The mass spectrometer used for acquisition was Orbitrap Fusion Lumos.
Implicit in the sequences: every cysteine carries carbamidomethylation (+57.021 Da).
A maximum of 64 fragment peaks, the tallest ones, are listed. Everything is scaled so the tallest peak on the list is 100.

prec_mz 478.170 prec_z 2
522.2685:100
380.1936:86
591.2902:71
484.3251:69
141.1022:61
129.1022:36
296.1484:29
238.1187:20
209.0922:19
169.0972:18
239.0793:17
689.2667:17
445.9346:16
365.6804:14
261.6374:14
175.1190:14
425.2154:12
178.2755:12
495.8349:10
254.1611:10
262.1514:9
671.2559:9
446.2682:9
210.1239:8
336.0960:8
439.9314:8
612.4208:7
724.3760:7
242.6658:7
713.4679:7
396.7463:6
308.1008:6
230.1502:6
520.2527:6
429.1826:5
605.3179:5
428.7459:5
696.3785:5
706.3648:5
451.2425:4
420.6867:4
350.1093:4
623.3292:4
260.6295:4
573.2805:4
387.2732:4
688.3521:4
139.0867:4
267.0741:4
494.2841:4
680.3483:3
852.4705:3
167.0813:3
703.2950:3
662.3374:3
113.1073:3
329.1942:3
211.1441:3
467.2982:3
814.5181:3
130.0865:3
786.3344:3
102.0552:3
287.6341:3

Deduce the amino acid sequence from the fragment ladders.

With a charge of 2+, the precursor at m/z 478.170 amounts to 954.325 Da as a neutral molecule.

From the C-terminus, the y series, with water plus one proton (19.018) as its origin:
y1 175.1190: +156.1012 = R
y2 262.1514: +87.0324 = S
y3 425.2154: +163.0640 = Y
y4 522.2685: +97.0531 = P
y5 689.2667: +166.9982 = S(+79.97)
Going from the last y ion to the whole peptide (MH+): 266.07 = an unresolved gap

Putting the steps together: <266.07>S[Phospho]PYSR. This is not a full sequence.

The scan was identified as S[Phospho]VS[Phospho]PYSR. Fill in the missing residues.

S[Phospho]V accounts for the 266.07 gap (calc. 266.067).
The peptide's calculated mass is 954.325 Da.

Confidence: almost certain
Peak identities:
| m/z | ion |
|---|---|
| 522.2685 | y4 |
| 591.2902 | y5-H3PO4 |
| 296.1484 | y5-H3PO4²⁺ |
| 169.0972 | b2-H3PO4 |
| 239.0793 | a2 |
| 689.2667 | y5 |
| 261.6374 | y4²⁺ |
| 175.1190 | y1 |
| 425.2154 | y3 |
| 262.1514 | y2 |
| 671.2559 | y5-H2O |
| 336.0960 | b3-H3PO4 |
| 429.1826 | prec-H3PO4²⁺ |
| 267.0741 | b2 |